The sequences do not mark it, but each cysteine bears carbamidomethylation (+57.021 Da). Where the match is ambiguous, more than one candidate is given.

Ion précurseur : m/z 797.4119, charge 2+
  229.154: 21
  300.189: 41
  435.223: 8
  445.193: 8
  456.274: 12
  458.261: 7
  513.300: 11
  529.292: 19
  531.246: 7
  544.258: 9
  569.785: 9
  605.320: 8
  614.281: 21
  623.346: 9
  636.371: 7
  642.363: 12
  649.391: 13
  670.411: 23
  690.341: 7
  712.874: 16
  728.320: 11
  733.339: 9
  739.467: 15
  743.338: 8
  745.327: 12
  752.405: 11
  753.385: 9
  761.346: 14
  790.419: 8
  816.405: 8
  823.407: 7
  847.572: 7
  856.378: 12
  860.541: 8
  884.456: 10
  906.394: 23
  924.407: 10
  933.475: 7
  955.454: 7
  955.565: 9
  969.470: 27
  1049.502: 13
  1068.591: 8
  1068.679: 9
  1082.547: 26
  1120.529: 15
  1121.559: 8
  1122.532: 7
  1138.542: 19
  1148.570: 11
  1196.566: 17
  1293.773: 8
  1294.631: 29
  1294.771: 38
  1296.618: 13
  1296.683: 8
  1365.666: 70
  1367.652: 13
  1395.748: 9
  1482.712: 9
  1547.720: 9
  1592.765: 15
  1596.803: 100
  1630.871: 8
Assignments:
- y2, 229.154
- y3, 300.189
- internal YK(hib)G, 435.223
- y5, 456.274
- b6, 614.281
- y6, 670.411
- b7-18, 743.338
- b7, 761.346
- b8-18, 906.394
- b8, 924.407
- b9-18, 1120.529
- b9, 1138.542
- b11, 1294.631
- b12, 1365.666
Peptide call: EEGLNAFYK(hib)GVAPL
ID confidence: 40%
Competing matches: none of these 60%

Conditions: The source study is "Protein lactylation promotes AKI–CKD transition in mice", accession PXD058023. The biological material was derived from Mus musculus. Experimental condition: material: kidney. Peptides were produced with trypsin as the protease. MS used: timsTOF Pro. These are deconvoluted peaks, so an ion of higher charge, the precursor included, can appear at its 1+ m/z.